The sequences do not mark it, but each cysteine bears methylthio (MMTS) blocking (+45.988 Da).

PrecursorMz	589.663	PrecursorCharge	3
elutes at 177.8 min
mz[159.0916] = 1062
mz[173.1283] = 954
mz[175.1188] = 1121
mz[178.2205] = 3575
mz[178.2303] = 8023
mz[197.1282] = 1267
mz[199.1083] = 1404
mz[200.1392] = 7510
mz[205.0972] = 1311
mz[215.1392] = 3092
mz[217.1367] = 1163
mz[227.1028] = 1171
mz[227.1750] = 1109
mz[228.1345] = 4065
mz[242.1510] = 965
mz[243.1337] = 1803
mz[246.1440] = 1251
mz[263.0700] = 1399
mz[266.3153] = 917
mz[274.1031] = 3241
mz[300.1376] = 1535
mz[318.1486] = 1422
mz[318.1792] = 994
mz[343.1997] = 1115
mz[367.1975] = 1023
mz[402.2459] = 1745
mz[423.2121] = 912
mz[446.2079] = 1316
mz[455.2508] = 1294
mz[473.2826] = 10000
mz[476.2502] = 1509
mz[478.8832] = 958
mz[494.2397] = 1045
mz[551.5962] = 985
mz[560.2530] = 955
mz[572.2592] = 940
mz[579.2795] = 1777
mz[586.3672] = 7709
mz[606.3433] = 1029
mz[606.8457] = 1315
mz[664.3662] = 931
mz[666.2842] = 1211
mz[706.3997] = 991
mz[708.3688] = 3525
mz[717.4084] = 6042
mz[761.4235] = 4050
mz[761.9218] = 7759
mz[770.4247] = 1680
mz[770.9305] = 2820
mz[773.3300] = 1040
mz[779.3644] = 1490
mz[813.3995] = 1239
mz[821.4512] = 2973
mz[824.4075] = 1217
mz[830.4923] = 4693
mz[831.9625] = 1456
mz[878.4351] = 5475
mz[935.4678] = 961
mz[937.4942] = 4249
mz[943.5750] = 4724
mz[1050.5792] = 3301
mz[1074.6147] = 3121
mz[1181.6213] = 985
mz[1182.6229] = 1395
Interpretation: NLQSLHMLLMLALNR (99%)
Mods: none | Share of listed intensity explained: 55% | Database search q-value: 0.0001 | Protein: Origin recognition complex subunit 4 (Orc4, O88708) | Protein positions: 272-286 | Taxon: Mus musculus | Precursor neutral mass: 1765.967 Da | Stretches of unproven order: N1-L2, S4-L5, L13-N14
Labelled peaks:
mz[159.0916] = 1062 (unassigned)
mz[173.1283] = 954 (unassigned)
mz[175.1188] = 1121 (y_1)
mz[178.2205] = 3575 (unassigned)
mz[178.2303] = 8023 (unassigned)
mz[197.1282] = 1267 (unassigned)
mz[199.1083] = 1404 (unassigned)
mz[200.1392] = 7510 (a_2)
mz[205.0972] = 1311 (unassigned)
mz[215.1392] = 3092 (unassigned)
mz[217.1367] = 1163 (unassigned)
mz[227.1028] = 1171 (unassigned)
mz[227.1750] = 1109 (internal LL)
mz[228.1345] = 4065 (b_2)
mz[242.1510] = 965 (internal LQ)
mz[243.1337] = 1803 (unassigned)
mz[246.1440] = 1251 (unassigned)
mz[263.0700] = 1399 (unassigned)
mz[266.3153] = 917 (unassigned)
mz[274.1031] = 3241 (unassigned)
mz[300.1376] = 1535 (unassigned)
mz[318.1486] = 1422 (unassigned)
mz[318.1792] = 994 (unassigned)
mz[343.1997] = 1115 (unassigned)
mz[367.1975] = 1023 (unassigned)
mz[402.2459] = 1745 (y_3)
mz[423.2121] = 912 (unassigned)
mz[446.2079] = 1316 (unassigned)
mz[455.2508] = 1294 (unassigned)
mz[473.2826] = 10000 (y_4)
mz[476.2502] = 1509 (unassigned)
mz[478.8832] = 958 (unassigned)
mz[494.2397] = 1045 (unassigned)
mz[551.5962] = 985 (unassigned)
mz[560.2530] = 955 (unassigned)
mz[572.2592] = 940 (unassigned)
mz[579.2795] = 1777 (unassigned)
mz[586.3672] = 7709 (y_5)
mz[606.3433] = 1029 (y_10(2+))
mz[606.8457] = 1315 (y_10(2+) M+1)
mz[664.3662] = 931 (unassigned)
mz[666.2842] = 1211 (unassigned)
mz[706.3997] = 991 (y_12(2+))
mz[708.3688] = 3525 (unassigned)
mz[717.4084] = 6042 (y_6)
mz[761.4235] = 4050 (y_13-H2O(2+))
mz[761.9218] = 7759 (y_13-NH3(2+))
mz[770.4247] = 1680 (y_13(2+))
mz[770.9305] = 2820 (y_13(2+) M+1)
mz[773.3300] = 1040 (unassigned)
mz[779.3644] = 1490 (unassigned)
mz[813.3995] = 1239 (unassigned)
mz[821.4512] = 2973 (unassigned)
mz[824.4075] = 1217 (b_7)
mz[830.4923] = 4693 (y_7)
mz[831.9625] = 1456 (unassigned)
mz[878.4351] = 5475 (unassigned)
mz[935.4678] = 961 (unassigned)
mz[937.4942] = 4249 (b_8)
mz[943.5750] = 4724 (y_8)
mz[1050.5792] = 3301 (b_9)
mz[1074.6147] = 3121 (y_9)
mz[1181.6213] = 985 (b_10)
mz[1182.6229] = 1395 (b_10 M+1)

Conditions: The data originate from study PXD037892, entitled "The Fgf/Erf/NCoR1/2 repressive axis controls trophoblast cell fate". The specimen is from Mus musculus. Anti-FLAG M2 co-immunoprecipitation from nuclear extracts of Tbl1x-3xFlag trophoblast stem cells; on-bead trypsin/LysC digestion; nano RSLC coupled to Orbitrap Fusion Lumos or Q Exactive HF. Sample details: strain: TSGFP trophoblast stem cell line; material: trophoblast stem cells; genotype: Tbl1x-3xFlag overexpression; treatment: PD0325901; dose: 3 µM; extract: anti-FLAG co-immunoprecipitation of nuclear extract, on-bead digest; method: Orbitrap Fusion Lumos. Digestion protease: trypsin. Fragmentation technique: HCD.